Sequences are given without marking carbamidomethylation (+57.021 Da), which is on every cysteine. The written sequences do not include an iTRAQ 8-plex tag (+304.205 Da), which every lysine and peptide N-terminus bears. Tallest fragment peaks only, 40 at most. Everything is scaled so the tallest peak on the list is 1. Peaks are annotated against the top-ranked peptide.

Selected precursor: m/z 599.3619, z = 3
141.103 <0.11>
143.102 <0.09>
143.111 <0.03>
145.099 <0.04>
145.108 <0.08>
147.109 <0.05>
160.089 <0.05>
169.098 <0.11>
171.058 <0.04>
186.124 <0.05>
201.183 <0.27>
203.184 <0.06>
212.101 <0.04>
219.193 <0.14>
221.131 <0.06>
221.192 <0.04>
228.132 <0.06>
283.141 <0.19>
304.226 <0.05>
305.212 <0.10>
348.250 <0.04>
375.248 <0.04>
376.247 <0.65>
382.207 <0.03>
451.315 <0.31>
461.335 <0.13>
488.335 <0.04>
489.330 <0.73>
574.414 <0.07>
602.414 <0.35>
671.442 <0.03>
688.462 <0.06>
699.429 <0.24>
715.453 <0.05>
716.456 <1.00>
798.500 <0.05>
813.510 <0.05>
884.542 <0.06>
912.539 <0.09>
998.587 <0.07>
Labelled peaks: 451.315 (y1 +K), 699.429 (y3 +TF), 798.500 (y4 +V), 912.539 (y5 +N), 376.247 (b1 +A), 489.330 (b2 +L), 602.414 (b3 +I), 716.456 (b4 +N), 813.510 (b5 +P), 884.542 (b6 +A), 998.587 (b7 +N), 348.250 (a1), 461.335 (a2), 574.414 (a3), 688.462 (a4), 212.101 (NP internal), 228.132 (IN internal), 382.207 (PANV internal), 305.212 (cleaved tag)
Best match: ALINPANVTFK
Estimated confidence: near certain
Also possible: nothing close
Modifications: only the fixed ones
Molecular formula: C69[13C]14H138N20[15N]2O21
Calculated mass: 1795.0817 Da
Explained intensity: 72%
Bond coverage: 9 of 10
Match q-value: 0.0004
Order taken from the database: T9-F10

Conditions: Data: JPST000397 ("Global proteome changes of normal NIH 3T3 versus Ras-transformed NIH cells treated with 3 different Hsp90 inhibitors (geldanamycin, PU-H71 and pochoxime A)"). This sample is of Mus musculus origin. The sample: material: cultured fibroblast cells; time: 24 h treatment; medium: DMEM with 10% fetal bovine serum; mixed in run: normal NIH-3T3 and Ras-transformed NIH-3T3 cells treated with vehicle (DMSO), geldanamycin, PU-H71 or pochoxime A. The digestion used trypsin. Tandem mass spectra were obtained on TripleTOF 5600.